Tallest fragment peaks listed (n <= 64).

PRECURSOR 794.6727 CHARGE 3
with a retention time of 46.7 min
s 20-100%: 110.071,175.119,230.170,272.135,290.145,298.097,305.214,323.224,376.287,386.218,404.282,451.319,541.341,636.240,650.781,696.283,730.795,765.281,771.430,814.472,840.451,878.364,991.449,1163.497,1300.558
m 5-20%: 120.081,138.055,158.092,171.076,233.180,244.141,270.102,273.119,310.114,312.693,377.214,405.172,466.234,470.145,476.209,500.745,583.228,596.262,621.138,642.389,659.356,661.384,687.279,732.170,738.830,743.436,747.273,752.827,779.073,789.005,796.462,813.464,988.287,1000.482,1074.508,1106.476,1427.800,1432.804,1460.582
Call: [TMTpro]-VHTEC[Trioxidation]C[Carbamidomethyl]HGDLLEC[Carbamidomethyl]ADDR
Match probability: 90%
Other contenders: none
Calculated monoisotopic mass: 2381.0007 Da
Error: -1.9 ppm
Cleavages seen: 16 of 16
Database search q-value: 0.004
Source protein: Albumin (ALB, P02768)
Position in protein: 265-281
Organism: Homo sapiens
Measured neutral mass: 2380.996 Da
Residues the ladder does not order: none
Peak annotations:
mz,ion
110.071,immonium H
158.092,y1-NH3
175.119,y1
270.102,int(C[Carbamidomethyl]H-CO)
272.135,y2-H2O
273.119,y2-NH3
290.145,y2
298.097,int(C[Carbamidomethyl]H)
305.214,whole tag
310.114,int(HGD)
312.693,b3-H2O^2
376.287,a1
377.214,b4-H2O^2
386.218,b4^2
404.282,b1
405.172,y3
470.145,int(C[Carbamidomethyl]HGD)
476.209,y4
541.341,b2
636.240,y5
642.389,b3
650.781,y11^2
687.279,b9-H2O^2
696.283,b9^2
730.795,y12^2
743.436,a4
747.273,y6-H2O
752.827,b10^2
765.281,y6
771.430,b4
789.005,precursor-NH3^3
878.364,y7
991.449,y8
1106.476,y9
1163.497,y10
1300.558,y11
1460.582,y12

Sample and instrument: Source organism: Homo sapiens. Digestion was done with trypsin. Acquired on Orbitrap Exploris 480 with HCD.